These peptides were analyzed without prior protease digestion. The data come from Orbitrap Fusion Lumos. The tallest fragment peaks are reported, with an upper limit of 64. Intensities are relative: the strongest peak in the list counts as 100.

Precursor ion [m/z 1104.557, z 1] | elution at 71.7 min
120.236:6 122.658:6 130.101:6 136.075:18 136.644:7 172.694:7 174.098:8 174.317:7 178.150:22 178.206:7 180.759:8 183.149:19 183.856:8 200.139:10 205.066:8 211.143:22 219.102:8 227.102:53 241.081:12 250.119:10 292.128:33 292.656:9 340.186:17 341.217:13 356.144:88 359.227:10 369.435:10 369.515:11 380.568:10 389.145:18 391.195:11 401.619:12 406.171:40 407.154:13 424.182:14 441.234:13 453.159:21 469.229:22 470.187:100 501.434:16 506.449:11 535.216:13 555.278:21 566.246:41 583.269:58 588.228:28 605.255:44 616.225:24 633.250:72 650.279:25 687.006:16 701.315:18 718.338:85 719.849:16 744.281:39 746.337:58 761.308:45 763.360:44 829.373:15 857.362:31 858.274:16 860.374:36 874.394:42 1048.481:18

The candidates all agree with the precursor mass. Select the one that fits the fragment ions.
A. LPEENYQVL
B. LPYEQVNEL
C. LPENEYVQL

The answer is A, LPEENYQVL. Number of matched b and y ions: 7 for A, 1 for B and 5 for C.

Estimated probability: 0.99
What each peak is: 359.227 -> y3+ | 211.143 -> b2+ | 340.186 -> b3+ | 469.229 -> b4+ | 583.269 -> b5+ | 746.337 -> b6+ | 874.394 -> b7+ | 341.217 -> y3-H2O+ | 566.246 -> b5-NH3+ | 857.362 -> b7-NH3+ | 183.149 -> a2+ | 441.234 -> a4+ | 555.278 -> a5+ | 718.338 -> a6+ | 356.144 -> int(PEE) | 389.145 -> int(ENY-H2O) | 391.195 -> int(YQV) | 406.171 -> int(NYQ) | 407.154 -> int(ENY) | 470.187 -> int(PEEN) | 535.216 -> int(ENYQ) | 633.250 -> int(PEENY) | 761.308 -> int(PEENYQ) | 136.075 -> immonium Y